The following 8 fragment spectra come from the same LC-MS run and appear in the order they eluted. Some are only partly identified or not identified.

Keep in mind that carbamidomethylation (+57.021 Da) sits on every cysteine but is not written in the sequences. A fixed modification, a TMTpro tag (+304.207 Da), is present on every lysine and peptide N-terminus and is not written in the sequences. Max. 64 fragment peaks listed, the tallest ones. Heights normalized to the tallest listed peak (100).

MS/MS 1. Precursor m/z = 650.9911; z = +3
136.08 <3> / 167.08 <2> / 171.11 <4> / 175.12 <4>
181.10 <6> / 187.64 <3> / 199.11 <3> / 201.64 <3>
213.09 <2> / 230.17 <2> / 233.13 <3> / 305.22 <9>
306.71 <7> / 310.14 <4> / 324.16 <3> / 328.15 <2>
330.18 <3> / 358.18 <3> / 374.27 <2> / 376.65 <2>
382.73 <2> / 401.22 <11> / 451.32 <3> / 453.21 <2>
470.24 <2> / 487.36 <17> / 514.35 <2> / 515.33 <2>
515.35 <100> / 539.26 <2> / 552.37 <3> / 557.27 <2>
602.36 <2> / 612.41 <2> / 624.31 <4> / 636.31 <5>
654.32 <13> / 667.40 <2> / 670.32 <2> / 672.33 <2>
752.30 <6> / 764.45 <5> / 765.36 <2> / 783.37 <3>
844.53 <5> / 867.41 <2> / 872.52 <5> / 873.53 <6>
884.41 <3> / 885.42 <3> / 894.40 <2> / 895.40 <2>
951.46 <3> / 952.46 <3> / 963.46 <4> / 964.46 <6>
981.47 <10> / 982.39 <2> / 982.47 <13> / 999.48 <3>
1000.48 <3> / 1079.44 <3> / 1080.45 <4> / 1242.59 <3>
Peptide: PLPPYPTEPSS(ph)PER
Chance of being right: 90%
Not ruled out: PLPPYPTEPS(ph)SPER (5%)
Matched intensity: 68%
Explained peaks for the first candidate: 515.35 b2, 487.36 a2, 654.32 y6-98, 401.22 y3, 981.47 y9-98, 305.22 whole tag, 181.10 int(PT-18), 752.30 y6, 873.53 b5 13C, 844.53 a5, 872.52 b5, 310.14 int(PTE-18), 1080.45 y9 13C, 175.12 y1, 171.11 int(PT-28), 885.42 y8-98 13C, 1079.44 y9, 884.41 y8-98, 199.11 int(PT), 783.37 y7-98, 358.18 int(PPY), 136.08 Imm-Y, 328.15 int(PTE), 982.39 y8, 612.41 b3, 376.65 y6(2+), 470.24 y4-98, 374.27 a1, 557.27 y5-98

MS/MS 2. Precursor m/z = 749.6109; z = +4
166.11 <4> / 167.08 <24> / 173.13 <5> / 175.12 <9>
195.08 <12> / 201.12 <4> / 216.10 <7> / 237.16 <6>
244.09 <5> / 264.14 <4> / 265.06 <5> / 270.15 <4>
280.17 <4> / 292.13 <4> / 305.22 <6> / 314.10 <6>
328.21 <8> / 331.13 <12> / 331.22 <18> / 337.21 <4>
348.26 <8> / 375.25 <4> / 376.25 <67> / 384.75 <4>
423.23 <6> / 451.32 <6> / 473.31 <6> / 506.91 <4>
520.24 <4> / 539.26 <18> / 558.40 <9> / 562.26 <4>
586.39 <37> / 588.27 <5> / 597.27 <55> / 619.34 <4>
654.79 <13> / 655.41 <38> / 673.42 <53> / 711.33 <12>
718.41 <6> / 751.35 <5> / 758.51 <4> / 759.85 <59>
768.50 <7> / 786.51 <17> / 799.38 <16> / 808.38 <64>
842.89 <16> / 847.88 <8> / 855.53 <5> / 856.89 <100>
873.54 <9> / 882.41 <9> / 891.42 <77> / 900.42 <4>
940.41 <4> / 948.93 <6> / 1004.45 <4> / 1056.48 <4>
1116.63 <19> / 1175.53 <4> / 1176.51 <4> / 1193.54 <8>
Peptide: APISLSQDPS(ph)PPLN(deam)GSTTSCGPDRR
Chance of being right: 90%
Matched intensity: 76%
Explained peaks: 891.42 y17-98(2+), 376.25 b1, 808.38 y15(2+), 759.85 y14(2+), 597.27 y11(2+), 673.42 b4, 655.41 b4-18, 586.39 b3, 1116.63 b8, 539.26 y15(3+), 331.22 y2, 786.51 b5, 842.89 y16-98(2+), 799.38 y15-18(2+), 654.79 y12(2+), 711.33 y13(2+), 331.13 int(SQD), 175.12 y1, 558.40 a3, 873.54 b6, 1193.54 y11, 348.26 a1, 216.10 int(SQ), 768.50 b5-18, 423.23 int(PPLN(deam)), 305.22 whole tag, 948.93 y18-98(2+), 473.31 b2, 265.06 int(PS(ph)), 855.53 b6-18, 588.27 y11-18(2+), 751.35 y14-17(2+), 173.13 int(IS-28), 244.09 int(QD), 506.91 y14(3+), 201.12 int(IS), 1056.48 y20-98(2+), 758.51 a5, 1176.51 y11-17, 940.41 y17(2+), 1175.53 y11-18, 166.11 y2(2+)

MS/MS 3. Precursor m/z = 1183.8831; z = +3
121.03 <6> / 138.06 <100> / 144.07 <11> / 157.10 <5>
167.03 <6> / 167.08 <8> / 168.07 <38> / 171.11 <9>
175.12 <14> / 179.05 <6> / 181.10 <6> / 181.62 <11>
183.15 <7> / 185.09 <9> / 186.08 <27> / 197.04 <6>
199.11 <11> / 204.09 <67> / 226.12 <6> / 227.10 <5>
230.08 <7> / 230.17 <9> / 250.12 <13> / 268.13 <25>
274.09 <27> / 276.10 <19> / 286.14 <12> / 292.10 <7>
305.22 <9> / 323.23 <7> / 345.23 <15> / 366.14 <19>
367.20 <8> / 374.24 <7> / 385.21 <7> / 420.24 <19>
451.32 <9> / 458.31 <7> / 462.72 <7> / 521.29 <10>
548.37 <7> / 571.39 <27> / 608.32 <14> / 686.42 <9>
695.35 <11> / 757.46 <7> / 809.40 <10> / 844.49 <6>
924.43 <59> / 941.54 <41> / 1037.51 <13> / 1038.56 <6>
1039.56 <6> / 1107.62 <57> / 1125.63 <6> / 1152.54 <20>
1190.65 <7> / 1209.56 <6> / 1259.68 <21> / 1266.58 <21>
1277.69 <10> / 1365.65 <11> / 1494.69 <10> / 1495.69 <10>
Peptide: DTSSNDIN(deam)GGVEPTPSTVS(ph)T(ph)PSPSADLLGLR
Chance of being right: 90%
Matched intensity: 44%
Explained peaks: 924.43 b6, 1107.62 y11-18, 941.54 y9, 571.39 y5, 1266.58 b10, 1152.54 b8, 420.24 b1, 345.23 y3, 175.12 y1, 608.32 b3, 1037.51 b7, 286.14 int(IN(deam)G), 695.35 b4, 1365.65 b11, 1495.69 b12 13C, 1494.69 b12, 521.29 b2, 809.40 b5, 686.42 y6, 305.22 whole tag, 230.08 int(N(deam)GG), 458.31 y4, 757.46 y7, 385.21 int(PSTV), 844.49 y8, 1125.63 y11, 1209.56 b9

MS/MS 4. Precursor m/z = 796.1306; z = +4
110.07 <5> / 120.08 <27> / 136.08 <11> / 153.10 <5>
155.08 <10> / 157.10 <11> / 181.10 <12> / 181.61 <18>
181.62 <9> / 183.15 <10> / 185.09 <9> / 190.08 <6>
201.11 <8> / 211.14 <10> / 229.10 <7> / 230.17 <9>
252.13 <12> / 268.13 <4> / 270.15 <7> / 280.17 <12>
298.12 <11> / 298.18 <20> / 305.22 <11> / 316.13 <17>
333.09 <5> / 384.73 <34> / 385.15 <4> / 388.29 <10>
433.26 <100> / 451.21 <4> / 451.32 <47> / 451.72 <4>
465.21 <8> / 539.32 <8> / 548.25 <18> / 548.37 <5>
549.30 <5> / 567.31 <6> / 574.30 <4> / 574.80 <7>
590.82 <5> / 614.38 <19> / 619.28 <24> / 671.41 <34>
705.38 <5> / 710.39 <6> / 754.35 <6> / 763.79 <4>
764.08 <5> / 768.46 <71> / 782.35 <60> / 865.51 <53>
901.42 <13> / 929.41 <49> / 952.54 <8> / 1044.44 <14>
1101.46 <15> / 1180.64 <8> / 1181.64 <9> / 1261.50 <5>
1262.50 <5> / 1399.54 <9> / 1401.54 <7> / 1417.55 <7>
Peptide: Y(ph)AYFN(deam)GCSSPTAPLSPMSPPGYK
Chance of being right: 90%
Matched intensity: 83%
Explained peaks: 433.26 y5(2+), 768.46 y4, 782.35 b3, 865.51 y5, 929.41 b4, 451.32 y1, 671.41 y3, 384.73 y4(2+), 120.08 Imm-F, 619.28 b2, 298.18 int(PLS), 614.38 y2, 548.25 b1, 316.13 int(SPM), 1101.46 b6, 1044.44 b5, 901.42 a4, 252.13 int(PPG), 280.17 int(PLS-18), 305.22 whole tag, 157.10 int(SP-28), 298.12 int(SPM-18), 136.08 Imm-Y, 211.14 int(PL), 155.08 int(PG), 183.15 int(PL-28), 185.09 int(SP), 1181.64 y8 13C, 952.54 y6, 201.11 int(PM-28), 1180.64 y8, 1417.55 b9-18, 229.10 int(PM), 270.15 int(PTA), 754.35 a3, 567.31 int(PTAPLS), 1262.50 b7 13C, 1261.50 b7, 333.09 int(N(deam)GC), 590.82 y8(2+)

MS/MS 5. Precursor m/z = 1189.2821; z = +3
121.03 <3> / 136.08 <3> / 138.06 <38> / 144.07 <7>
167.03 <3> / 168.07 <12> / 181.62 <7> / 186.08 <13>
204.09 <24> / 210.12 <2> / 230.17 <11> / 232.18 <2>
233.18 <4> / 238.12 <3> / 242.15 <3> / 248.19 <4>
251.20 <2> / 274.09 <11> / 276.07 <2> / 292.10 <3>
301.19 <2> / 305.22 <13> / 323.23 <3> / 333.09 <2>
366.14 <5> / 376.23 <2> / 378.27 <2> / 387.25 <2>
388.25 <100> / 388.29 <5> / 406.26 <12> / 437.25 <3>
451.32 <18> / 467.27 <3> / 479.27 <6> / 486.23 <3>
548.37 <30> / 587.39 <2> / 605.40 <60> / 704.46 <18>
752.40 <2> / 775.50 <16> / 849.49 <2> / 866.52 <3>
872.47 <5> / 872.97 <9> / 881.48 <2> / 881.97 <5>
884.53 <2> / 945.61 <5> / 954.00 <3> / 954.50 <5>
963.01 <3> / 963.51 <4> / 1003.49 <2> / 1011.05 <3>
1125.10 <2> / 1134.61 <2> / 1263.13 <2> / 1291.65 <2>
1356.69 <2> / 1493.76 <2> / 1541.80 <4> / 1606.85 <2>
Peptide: T(ph)PPQRPPPQ(deam)GCLQYILDCNGIAVGPK
Chance of being right: 50%
Not ruled out: T(ph)PPQRPPPQGCLQYILDCN(deam)GIAVGPK (20%); T(ph)PPQRPPPQGCLQ(deam)YILDCNGIAVGPK (15%)
Explained peaks for the first candidate: 388.25 y5(2+), 605.40 y3, 548.37 y2, 704.46 y4, 451.32 y1, 775.50 y5, 305.22 whole tag, 872.97 b13-98(2+), 479.27 int(PPQR), 954.50 b14-98(2+), 945.61 y7, 866.52 b5-98, 486.23 b1, 242.15 int(LQ), 136.08 Imm-Y, 1003.49 b14(2+), 1125.10 b17-98(2+), 587.39 y3-18, 276.07 int(DC)

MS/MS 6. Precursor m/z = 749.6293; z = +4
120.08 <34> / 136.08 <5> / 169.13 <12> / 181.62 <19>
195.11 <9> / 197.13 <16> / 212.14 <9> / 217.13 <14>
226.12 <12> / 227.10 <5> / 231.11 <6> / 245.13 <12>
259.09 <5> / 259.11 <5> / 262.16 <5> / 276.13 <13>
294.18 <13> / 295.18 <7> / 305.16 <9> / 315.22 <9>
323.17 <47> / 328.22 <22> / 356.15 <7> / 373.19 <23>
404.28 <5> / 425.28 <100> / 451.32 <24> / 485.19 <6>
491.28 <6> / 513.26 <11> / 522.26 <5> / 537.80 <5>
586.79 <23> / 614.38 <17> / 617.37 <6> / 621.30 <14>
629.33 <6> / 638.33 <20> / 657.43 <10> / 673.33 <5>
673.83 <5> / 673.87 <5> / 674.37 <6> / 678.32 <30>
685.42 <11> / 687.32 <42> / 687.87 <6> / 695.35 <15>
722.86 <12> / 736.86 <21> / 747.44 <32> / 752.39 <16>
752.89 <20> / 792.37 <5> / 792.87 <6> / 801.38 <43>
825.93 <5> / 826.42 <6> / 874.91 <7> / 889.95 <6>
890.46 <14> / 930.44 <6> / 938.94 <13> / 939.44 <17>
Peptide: RSSAGS(ph)LESNVEFQPFQPPQPPVL
Chance of being right: 40%
Not ruled out: RSS(ph)AGSLESNVEFQPFQPPQPPVL (25%); RS(ph)SAGSLESNVEFQPFQPPQPPVL (25%)
Explained peaks for the first candidate: 425.28 y4, 323.17 int(QPP), 801.38 b12(2+), 687.32 b10(2+), 120.08 Imm-F, 747.44 y7, 678.32 b10-18(2+), 373.19 int(FQP), 586.79 b8(2+), 328.22 y3, 736.86 b11(2+), 752.89 b12-98(2+) 13C, 638.33 b10-98(2+), 939.44 b14(2+) 13C, 197.13 int(PV), 752.39 b12-98(2+), 695.35 int(PFQPPQ), 217.13 int(PF-28), 621.30 b9-18(2+), 276.13 int(FQ), 294.18 int(PPV), 938.94 b14(2+), 169.13 int(PV-28), 226.12 int(QP), 245.13 int(PF), 513.26 b7-18(2+), 195.11 int(PP), 874.91 b13(2+), 826.42 b13-98(2+) 13C, 617.37 b3-18, 930.44 b6, 792.87 b12-17(2+), 687.87 b11-98(2+), 889.95 b14-98(2+), 522.26 b7(2+), 792.37 b12-18(2+), 537.80 b8-98(2+), 825.93 b13-98(2+)

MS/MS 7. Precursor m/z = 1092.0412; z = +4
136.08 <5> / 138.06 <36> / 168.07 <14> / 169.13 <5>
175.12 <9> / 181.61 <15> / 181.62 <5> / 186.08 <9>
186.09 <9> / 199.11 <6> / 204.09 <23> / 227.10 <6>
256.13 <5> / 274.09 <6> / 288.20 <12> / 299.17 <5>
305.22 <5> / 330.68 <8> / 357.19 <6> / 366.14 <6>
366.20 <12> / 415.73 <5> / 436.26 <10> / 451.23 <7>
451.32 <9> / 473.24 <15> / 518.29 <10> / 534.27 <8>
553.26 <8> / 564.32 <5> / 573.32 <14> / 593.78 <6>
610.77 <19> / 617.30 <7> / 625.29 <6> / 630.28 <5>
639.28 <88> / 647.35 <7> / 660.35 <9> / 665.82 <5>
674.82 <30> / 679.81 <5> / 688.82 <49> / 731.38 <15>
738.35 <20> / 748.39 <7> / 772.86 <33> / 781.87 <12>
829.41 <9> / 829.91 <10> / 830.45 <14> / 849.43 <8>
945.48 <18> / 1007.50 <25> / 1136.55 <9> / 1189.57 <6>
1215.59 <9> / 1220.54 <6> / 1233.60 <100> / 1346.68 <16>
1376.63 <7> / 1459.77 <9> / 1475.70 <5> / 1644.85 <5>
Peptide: MHSAVDCN(deam)GVVS(ph)LVGGPSALTSPVGQLLPEGTTTETEIR
Chance of being right: 90%
Matched intensity: 75%
Explained peaks: 1233.60 y11, 639.28 b9(2+), 688.82 b10(2+), 772.86 b12-98(2+), 1007.50 y9, 738.35 b11(2+), 610.77 b8(2+), 945.48 b6, 1346.68 y12, 473.24 b6(2+), 731.38 b4, 830.45 b5, 573.32 b2, 366.20 b4(2+), 288.20 y2, 829.91 b13-98(2+) 13C, 436.26 b1, 518.29 y4, 1215.59 y11-18, 186.09 int(GQ), 1136.55 y10, 829.41 b13-98(2+), 175.12 y1, 660.35 b3, 1459.77 y13, 553.26 b7(2+), 330.68 b3(2+), 849.43 y7, 1376.63 b10, 617.30 y11(2+), 748.39 y6, 227.10 int(PE), 1220.54 b8, 357.19 b4-18(2+), 366.14 int(VVS(ph)), 199.11 int(PE-28), 415.73 b5(2+), 1475.70 b11, 679.81 b10-18(2+), 630.28 b9-18(2+), 299.17 int(GQL), 305.22 whole tag, 1644.85 y15, 256.13 int(PSA)

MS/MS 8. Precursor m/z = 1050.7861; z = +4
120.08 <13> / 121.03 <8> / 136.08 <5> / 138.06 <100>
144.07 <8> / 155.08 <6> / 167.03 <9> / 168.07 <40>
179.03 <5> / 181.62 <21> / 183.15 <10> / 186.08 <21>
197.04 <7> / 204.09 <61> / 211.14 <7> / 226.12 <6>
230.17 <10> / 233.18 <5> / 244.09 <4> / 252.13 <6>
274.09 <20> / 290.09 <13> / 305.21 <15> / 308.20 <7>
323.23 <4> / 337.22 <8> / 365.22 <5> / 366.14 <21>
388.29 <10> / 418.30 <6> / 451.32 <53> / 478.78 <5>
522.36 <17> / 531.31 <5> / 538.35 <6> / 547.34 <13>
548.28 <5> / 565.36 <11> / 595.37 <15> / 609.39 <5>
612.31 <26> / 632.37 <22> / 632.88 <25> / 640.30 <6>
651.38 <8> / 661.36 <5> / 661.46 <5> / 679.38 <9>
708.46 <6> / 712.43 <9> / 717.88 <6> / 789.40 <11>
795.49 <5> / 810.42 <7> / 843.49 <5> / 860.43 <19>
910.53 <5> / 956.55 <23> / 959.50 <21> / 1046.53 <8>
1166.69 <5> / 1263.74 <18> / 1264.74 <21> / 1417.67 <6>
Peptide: PEEEAVSSSQS(ph)PTATEIPGPLGSGLMPPLPFFNK
Chance of being right: 50%
Not ruled out: PEEEAVSS(ph)SQSPTATEIPGPLGSGLMPPLPFFNK (15%); PEEEAVSSS(ph)QSPTATEIPGPLGSGLMPPLPFFNK (15%)
Explained peaks for the first candidate: 451.32 y1, 632.88 y8(2+) 13C, 956.55 y5, 632.37 y8(2+), 1264.74 y8 13C, 959.50 b6, 860.43 b5, 1263.74 y8, 305.21 whole tag, 120.08 Imm-F, 789.40 b4, 565.36 y2, 712.43 y3, 1046.53 b7, 308.20 int(PPL), 252.13 int(PGP), 1417.67 b11-98, 478.78 y5(2+), 365.22 int(IPGP), 1166.69 y7, 531.31 b2

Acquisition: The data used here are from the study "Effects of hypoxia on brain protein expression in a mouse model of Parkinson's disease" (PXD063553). The sample originates from Mus musculus. The study tests whether chronic continuous hypoxia (11% oxygen) prevents neurodegeneration in a mouse Parkinson's disease model made by intrastriatal injection of alpha-synuclein preformed fibrils, with alpha-synuclein monomer as the control. Substantia nigra proteomes and phosphoproteomes from four groups (monomer or fibril injection, each under normoxia or hypoxia) were quantified by TMTpro multiplexing. Conditions of this sample: strain: C57BL/6J; material: substantia nigra; extract: phosphopeptide enrichment (Fe-NTA); method: TMTpro multiplex, Orbitrap LC-MS/MS; mixed conditions: alpha-synuclein monomer or preformed fibril injection, normoxia (21% oxygen) or hypoxia (11% oxygen). The peptides come from proteins digested with trypsin. Acquired with HCD fragmentation.